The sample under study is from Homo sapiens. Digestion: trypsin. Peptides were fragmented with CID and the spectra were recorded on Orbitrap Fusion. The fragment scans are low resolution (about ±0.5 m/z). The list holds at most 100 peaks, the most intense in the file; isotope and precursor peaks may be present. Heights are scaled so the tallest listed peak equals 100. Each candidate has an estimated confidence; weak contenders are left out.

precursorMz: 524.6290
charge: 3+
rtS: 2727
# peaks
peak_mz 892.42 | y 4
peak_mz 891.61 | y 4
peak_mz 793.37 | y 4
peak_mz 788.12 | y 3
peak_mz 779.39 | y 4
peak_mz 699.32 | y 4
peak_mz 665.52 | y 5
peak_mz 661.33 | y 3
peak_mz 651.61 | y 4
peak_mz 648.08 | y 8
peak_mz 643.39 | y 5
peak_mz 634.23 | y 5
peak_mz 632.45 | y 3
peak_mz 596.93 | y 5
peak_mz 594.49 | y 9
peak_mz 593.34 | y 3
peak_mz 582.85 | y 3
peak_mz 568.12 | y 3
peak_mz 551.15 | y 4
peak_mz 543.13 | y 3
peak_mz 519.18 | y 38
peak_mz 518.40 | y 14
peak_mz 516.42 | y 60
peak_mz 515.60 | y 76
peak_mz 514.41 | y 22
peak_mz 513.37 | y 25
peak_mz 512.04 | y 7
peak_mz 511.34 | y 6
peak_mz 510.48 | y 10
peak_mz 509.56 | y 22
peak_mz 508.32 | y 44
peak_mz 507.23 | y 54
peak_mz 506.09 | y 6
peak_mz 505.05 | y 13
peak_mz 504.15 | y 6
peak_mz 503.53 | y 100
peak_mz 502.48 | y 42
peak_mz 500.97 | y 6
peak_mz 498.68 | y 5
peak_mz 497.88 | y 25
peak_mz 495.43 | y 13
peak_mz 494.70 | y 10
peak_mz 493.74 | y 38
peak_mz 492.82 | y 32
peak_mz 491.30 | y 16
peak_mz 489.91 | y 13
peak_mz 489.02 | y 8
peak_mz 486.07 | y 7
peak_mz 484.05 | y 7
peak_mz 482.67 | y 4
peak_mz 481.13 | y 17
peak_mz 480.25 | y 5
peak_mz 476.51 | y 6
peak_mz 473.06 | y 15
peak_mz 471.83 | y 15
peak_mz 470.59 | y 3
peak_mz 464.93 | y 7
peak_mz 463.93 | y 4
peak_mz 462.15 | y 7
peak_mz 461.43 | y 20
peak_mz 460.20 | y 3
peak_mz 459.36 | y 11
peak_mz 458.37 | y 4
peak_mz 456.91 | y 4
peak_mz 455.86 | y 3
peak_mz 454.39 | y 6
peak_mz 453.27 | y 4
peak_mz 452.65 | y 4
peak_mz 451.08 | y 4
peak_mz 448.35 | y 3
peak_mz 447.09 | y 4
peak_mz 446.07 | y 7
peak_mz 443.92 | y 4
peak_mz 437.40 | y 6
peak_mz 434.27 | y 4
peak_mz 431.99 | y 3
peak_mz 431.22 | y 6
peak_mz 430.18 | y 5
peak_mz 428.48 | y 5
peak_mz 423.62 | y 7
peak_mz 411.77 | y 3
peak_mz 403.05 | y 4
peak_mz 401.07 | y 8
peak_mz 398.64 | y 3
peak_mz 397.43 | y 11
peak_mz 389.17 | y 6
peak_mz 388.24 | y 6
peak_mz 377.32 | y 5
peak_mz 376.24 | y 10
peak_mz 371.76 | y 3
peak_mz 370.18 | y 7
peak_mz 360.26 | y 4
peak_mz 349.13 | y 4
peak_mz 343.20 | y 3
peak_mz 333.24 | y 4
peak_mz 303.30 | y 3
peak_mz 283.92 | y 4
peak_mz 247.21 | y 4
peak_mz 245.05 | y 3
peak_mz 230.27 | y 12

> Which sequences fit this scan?
[TMT6plex]-LNHAQQQM[Oxidation]K[TMT6plex]
How sure: probable

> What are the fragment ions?
376.24 y1, 779.39 y4, 489.91 y6++, 343.20 b1, 594.49 b3, 665.52 b4, 793.37 b5, 397.43 b5++, 461.43 b6++

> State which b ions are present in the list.
b1, b3, b4, b5 and b6.

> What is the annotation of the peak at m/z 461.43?
The signal at m/z 461.43 corresponds to b6++, namely the first 6 residues (LNHAQQ), charge 2+.

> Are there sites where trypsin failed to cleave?
None.